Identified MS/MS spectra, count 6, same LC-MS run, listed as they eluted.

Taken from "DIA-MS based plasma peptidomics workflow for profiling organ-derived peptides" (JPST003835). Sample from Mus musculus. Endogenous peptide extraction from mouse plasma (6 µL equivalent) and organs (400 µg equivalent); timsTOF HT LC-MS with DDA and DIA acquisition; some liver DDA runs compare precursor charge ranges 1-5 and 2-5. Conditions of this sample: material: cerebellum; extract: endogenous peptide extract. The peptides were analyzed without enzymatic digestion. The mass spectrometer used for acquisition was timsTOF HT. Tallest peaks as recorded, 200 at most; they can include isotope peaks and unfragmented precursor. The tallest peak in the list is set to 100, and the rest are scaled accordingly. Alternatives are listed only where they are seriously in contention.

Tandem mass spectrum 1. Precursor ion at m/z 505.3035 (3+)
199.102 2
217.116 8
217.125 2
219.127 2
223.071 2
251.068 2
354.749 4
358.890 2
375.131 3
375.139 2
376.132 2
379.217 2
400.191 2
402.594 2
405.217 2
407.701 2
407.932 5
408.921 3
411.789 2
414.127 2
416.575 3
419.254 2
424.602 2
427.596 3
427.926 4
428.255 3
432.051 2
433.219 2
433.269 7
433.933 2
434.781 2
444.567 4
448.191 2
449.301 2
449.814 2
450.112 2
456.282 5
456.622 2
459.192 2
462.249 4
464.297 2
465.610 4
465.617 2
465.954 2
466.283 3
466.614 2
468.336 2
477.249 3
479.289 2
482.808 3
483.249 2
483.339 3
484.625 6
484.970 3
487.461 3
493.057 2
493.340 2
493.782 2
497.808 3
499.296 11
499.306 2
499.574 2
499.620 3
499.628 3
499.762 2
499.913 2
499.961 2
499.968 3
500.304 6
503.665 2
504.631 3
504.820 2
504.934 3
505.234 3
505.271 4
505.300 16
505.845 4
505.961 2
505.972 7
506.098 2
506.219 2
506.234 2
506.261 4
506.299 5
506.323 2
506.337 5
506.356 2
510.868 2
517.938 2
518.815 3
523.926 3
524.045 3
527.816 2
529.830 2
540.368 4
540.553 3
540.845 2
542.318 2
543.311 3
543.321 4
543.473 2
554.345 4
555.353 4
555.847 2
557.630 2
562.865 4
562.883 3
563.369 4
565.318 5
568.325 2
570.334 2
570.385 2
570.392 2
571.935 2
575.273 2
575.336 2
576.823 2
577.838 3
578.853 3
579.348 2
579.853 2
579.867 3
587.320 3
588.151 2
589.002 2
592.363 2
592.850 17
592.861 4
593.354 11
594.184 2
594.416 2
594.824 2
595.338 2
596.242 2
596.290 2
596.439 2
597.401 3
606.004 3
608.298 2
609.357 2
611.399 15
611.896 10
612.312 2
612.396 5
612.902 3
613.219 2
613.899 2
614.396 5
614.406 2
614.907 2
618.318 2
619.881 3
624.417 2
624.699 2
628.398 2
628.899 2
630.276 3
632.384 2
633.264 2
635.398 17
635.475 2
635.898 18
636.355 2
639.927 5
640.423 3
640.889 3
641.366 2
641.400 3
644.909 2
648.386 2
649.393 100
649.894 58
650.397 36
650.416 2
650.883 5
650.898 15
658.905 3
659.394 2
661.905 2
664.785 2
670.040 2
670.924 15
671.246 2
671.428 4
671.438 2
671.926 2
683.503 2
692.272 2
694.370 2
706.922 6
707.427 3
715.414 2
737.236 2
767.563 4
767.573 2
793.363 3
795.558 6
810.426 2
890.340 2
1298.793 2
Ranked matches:
1. [+42.0106]-MNSKAKKRVVLPT (probable, 85%)
PTMs: acetylation on the N-terminus | Formula: C66H120N20O18S | Measured neutral mass: 1512.889 Da
Matched peaks: 649.393 = b11(2+), 649.894 = b11(2+) iso1, 650.397 = b11(2+) iso2, 592.850 = b10(2+), 505.300 = parent(3+), 650.898 = b11(2+) iso3, 670.924 = y12(2+), 593.354 = b10(2+) iso1, 499.296 = parent-18(3+), 217.116 = y2, 671.428 = y12(2+) iso1, 543.321 = b9(2+), 499.620 = parent-17(3+), 483.339 = internal-KRVV, 375.131 = b3, 640.889 = b11-17(2+), 570.385 = y10(2+), 493.782 = b8(2+), 671.926 = y12(2+) iso2

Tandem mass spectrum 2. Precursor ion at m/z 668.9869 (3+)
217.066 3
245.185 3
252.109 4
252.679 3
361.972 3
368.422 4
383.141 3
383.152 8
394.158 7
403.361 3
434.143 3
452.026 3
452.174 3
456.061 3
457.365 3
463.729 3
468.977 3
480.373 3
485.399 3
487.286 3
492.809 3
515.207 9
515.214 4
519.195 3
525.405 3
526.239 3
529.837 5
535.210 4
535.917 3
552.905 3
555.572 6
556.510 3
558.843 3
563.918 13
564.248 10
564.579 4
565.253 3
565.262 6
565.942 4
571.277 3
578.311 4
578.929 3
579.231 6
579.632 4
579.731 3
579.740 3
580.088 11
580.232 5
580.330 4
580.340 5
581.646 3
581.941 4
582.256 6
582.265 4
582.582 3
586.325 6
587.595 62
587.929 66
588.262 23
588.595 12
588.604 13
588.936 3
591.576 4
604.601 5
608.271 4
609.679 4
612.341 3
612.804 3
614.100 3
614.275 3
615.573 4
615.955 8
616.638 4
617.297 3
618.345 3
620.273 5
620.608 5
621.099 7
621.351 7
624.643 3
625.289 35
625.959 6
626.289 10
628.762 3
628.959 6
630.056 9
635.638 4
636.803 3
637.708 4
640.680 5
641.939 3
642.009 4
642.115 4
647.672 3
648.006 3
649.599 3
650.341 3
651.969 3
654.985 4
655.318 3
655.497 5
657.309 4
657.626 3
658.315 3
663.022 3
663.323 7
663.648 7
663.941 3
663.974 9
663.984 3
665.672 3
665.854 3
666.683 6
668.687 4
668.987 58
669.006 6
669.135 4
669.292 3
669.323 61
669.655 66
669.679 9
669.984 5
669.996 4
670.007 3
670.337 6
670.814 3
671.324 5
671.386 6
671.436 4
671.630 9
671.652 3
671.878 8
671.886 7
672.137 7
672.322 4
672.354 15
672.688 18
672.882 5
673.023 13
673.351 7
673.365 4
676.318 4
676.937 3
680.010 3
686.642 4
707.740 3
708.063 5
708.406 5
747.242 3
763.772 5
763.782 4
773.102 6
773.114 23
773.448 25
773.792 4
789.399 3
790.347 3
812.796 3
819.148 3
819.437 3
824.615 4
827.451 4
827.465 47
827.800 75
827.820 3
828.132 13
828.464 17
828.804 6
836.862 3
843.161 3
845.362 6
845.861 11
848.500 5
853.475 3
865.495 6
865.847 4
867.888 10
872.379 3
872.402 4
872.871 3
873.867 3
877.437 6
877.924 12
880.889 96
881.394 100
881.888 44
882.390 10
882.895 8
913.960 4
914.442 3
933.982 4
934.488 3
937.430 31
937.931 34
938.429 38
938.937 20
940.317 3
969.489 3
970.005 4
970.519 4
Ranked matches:
1. NHMHHEDQQVRYNALL (confident, 99%)
PTMs: none | Formula: C85H129N29O26S | Measured neutral mass: 2003.939 Da
Matched peaks: 881.394 = b14(2+) iso1, 880.889 = b14(2+), 668.987 = parent(3+), 881.888 = b14(2+) iso2, 938.429 = b15(2+) iso2, 937.931 = b15(2+) iso1, 937.430 = b15(2+), 938.937 = b15(2+) iso3, 845.861 = b13(2+) iso1, 882.390 = b14(2+) iso3, 515.207 = b8(2+), 383.152 = b3, 663.323 = parent-17(3+), 579.231 = b9(2+), 845.362 = b13(2+), 877.437 = y14(2+), 848.500 = y7, 535.210 = internal-MHHE, 252.109 = b2, 628.762 = b10(2+), 245.185 = y2, 836.862 = b13-17(2+), 519.195 = internal-HHED, 872.379 = b14-17(2+), 579.731 = b9(2+) iso1, 665.854 = y11-18(2+)

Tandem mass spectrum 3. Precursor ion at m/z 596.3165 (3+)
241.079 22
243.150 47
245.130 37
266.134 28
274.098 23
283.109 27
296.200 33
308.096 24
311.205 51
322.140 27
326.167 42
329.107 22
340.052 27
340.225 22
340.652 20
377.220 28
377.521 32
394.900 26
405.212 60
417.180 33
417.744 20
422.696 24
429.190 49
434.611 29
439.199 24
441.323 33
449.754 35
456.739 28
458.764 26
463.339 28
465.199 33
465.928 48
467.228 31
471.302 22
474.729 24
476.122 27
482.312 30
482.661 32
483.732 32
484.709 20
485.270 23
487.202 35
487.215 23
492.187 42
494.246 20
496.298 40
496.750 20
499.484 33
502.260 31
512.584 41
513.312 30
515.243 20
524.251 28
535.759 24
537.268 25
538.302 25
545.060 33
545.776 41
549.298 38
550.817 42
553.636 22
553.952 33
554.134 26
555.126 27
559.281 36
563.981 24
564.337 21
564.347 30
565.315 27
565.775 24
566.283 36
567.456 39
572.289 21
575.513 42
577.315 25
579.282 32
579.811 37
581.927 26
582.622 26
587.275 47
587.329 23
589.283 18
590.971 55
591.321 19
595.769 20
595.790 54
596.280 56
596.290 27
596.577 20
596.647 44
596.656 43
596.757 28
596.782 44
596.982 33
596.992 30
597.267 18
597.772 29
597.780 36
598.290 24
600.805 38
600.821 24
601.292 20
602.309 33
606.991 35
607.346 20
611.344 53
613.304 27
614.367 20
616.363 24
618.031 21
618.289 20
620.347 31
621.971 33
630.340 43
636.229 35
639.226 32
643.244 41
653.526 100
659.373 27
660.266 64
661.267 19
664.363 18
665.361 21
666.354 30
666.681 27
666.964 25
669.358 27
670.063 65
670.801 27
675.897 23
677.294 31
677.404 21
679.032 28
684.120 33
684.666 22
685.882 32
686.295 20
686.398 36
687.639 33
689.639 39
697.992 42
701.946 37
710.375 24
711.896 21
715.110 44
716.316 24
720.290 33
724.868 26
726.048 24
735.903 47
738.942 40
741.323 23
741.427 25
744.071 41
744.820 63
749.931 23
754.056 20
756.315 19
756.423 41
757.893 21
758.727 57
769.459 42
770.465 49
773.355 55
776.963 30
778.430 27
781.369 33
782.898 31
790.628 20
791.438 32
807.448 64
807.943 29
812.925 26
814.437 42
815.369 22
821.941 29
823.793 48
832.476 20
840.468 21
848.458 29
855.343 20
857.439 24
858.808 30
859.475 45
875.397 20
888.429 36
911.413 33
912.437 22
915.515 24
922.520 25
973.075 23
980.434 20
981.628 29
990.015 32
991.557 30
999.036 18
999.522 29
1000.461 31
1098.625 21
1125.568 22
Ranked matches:
1. [+42.0106]-MDKNELVQKAKLAEQ (probable, 90%)
PTMs: acetylation on the N-terminus | Formula: C76H131N21O26S | Measured neutral mass: 1785.928 Da
Matched peaks: 660.266 = b5, 807.448 = y14(2+), 773.355 = b6, 769.459 = y7-18, 756.423 = b13(2+), 643.244 = b5-17, 449.754 = y8-17(2+), 417.180 = b3, 685.882 = y12(2+), 620.347 = y11-17(2+), 1000.461 = b8, 564.347 = y10(2+), 807.943 = y14(2+) iso1, 659.373 = y6, 741.427 = y13-17(2+), 915.515 = y8, 749.931 = y13(2+), 711.896 = b12-18(2+), 756.315 = b6-17, 661.267 = b5 iso1, 664.363 = b11(2+)

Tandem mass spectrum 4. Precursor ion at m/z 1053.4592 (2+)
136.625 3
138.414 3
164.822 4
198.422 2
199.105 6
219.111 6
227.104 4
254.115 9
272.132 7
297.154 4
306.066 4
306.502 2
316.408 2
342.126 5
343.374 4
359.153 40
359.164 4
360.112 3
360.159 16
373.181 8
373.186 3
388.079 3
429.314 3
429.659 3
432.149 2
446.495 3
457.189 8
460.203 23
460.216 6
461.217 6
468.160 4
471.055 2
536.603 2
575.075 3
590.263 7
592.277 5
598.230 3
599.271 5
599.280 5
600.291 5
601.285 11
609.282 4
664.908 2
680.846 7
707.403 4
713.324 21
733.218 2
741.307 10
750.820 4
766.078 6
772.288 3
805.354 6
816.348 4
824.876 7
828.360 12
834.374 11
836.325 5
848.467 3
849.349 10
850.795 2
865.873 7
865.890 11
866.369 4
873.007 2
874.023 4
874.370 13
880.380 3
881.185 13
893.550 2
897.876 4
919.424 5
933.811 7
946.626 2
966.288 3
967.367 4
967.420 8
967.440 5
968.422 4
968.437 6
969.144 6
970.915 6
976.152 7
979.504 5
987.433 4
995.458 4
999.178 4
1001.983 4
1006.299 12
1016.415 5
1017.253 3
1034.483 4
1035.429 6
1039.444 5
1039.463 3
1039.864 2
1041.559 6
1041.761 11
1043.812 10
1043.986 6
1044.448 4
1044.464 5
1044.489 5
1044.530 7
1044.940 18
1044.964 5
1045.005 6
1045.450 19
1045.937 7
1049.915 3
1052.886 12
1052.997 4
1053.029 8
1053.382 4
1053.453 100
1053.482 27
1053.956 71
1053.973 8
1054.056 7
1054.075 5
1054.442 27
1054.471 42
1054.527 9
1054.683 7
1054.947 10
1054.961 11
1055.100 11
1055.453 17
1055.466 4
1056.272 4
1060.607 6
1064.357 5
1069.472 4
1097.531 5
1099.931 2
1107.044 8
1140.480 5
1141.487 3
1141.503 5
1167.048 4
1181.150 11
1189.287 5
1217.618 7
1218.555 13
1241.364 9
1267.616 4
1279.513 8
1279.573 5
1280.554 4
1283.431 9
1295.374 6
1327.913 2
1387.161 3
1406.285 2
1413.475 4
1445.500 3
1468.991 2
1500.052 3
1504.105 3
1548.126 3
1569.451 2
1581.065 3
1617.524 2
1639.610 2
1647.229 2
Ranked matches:
1. RDTPENNPDTPFDFTPEN (confident, 99%)
PTMs: none | Formula: C90H128N24O35 | Measured neutral mass: 2104.904 Da
Matched peaks: 1053.453 = parent(2+), 1053.956 = parent(2+) iso1, 359.153 = y3, 460.203 = y4, 713.324 = b6, 1045.450 = parent-17(2+) iso1, 1044.940 = parent-17(2+), 360.159 = y3 iso1, 874.370 = b15(2+), 741.307 = b13-18(2+), 373.181 = b3, 272.132 = b2, 865.873 = b15-17(2+), 599.280 = b5, 1279.573 = y11, 1039.444 = b9, 342.126 = y3-17, 1140.480 = b10, 1044.448 = parent-18(2+), 866.369 = b15-17(2+) iso1, 987.433 = b17(2+), 1141.487 = b10 iso1

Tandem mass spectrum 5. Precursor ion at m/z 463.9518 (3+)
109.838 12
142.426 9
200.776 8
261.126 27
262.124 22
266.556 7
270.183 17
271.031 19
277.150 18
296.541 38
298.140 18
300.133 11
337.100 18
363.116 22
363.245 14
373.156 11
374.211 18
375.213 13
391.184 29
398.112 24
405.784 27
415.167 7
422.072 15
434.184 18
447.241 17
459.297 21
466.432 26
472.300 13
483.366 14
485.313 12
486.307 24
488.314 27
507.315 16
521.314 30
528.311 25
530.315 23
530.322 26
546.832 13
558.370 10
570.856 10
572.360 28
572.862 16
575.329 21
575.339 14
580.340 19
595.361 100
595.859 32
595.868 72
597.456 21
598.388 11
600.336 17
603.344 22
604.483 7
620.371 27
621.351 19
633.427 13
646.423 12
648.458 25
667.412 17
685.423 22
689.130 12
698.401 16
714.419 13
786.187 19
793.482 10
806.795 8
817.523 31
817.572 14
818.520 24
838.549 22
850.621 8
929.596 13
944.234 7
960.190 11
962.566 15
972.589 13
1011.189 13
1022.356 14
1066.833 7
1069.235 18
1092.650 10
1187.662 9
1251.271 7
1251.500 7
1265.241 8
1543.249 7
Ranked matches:
1. VTPYILKKLDSI (probable, 90%)
PTMs: none | Formula: C66H112N14O18 | Measured neutral mass: 1388.834 Da
Matched peaks: 595.361 = y10(2+), 595.868 = y10(2+) iso1, 595.859 = y10(2+) iso1, 685.423 = y6-18, 621.351 = b11-17(2+), 270.183 = a3, 447.241 = y4, 575.339 = y5, 546.832 = y9(2+), 472.300 = b8(2+), 929.596 = y8, 1092.650 = y9

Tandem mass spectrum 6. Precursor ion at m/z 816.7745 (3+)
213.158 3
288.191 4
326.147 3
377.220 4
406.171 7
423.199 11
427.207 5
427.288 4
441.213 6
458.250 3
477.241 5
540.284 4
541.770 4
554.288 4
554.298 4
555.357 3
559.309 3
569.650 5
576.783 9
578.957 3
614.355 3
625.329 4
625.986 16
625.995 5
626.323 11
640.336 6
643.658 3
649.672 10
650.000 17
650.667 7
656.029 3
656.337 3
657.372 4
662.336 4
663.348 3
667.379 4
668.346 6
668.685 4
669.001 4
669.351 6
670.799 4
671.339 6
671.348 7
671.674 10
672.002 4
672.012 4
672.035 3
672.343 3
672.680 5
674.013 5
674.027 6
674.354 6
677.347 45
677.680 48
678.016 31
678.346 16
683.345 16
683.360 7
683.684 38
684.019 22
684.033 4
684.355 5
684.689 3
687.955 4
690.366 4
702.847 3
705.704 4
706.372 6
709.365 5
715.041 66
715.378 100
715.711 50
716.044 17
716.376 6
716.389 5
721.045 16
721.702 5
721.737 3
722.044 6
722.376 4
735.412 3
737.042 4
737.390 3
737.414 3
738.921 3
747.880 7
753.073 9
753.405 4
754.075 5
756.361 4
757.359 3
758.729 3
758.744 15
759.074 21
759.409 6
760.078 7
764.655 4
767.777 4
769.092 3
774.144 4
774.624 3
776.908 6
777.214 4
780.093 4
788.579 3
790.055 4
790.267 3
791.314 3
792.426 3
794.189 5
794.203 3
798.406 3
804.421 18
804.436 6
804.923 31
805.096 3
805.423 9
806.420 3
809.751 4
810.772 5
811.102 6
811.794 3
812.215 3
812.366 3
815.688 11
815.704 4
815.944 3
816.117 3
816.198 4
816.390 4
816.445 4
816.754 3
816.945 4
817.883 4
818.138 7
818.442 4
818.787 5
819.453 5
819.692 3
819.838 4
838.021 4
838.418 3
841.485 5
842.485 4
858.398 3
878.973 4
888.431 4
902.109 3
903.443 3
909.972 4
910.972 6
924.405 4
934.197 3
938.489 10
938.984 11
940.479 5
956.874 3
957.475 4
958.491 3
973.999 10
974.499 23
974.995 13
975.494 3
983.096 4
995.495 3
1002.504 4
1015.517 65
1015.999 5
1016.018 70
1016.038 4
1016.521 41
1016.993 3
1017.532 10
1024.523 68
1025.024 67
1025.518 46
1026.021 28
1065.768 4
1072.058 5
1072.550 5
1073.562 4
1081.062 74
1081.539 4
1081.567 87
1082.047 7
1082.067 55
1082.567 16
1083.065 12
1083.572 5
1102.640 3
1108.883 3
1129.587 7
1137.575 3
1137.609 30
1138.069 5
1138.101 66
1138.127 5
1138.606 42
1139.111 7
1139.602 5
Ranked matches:
1. TKFYTDPVEAVKDIPNGATLLVG (confident, 99%)
PTMs: none | Formula: C112H178N26O35 | Measured neutral mass: 2447.302 Da
Matched peaks: 1081.567 = b20(2+) iso1, 1081.062 = b20(2+), 1016.018 = b19-18(2+) iso1, 1024.523 = b19(2+), 1025.024 = b19(2+) iso1, 1138.101 = b21(2+) iso1, 1015.517 = b19-18(2+), 1082.067 = b20(2+) iso2, 1025.518 = b19(2+) iso2, 1138.606 = b21(2+) iso2, 1016.521 = b19-18(2+) iso2, 804.923 = b14(2+) iso1, 1137.609 = b21(2+), 1026.021 = b19(2+) iso3, 974.499 = b18(2+) iso1, 804.421 = b14(2+), 1082.567 = b20(2+) iso3, 974.995 = b18(2+) iso2, 938.984 = b17(2+) iso1, 973.999 = b18(2+), 938.489 = b17(2+), 805.423 = b14(2+) iso2, 576.783 = b10(2+), 1139.111 = b21(2+) iso3, 747.880 = b13(2+), 441.213 = internal-PNGAT, 811.102 = parent-18(3+) iso1, 1015.999 = b19-17(2+), 1072.550 = b20-18(2+) iso1, 427.207 = b7(2+), 1072.058 = b20-18(2+), 841.485 = y9, 810.772 = parent-18(3+), 909.972 = b16(2+), 756.361 = b6, 288.191 = y3, 377.220 = b3, 842.485 = y9 iso1, 1081.539 = b9, 690.366 = b12(2+), 540.284 = b4, 554.298 = internal-PNGATL, 757.359 = b6 iso1, 555.357 = y6-18, 975.494 = b18(2+) iso3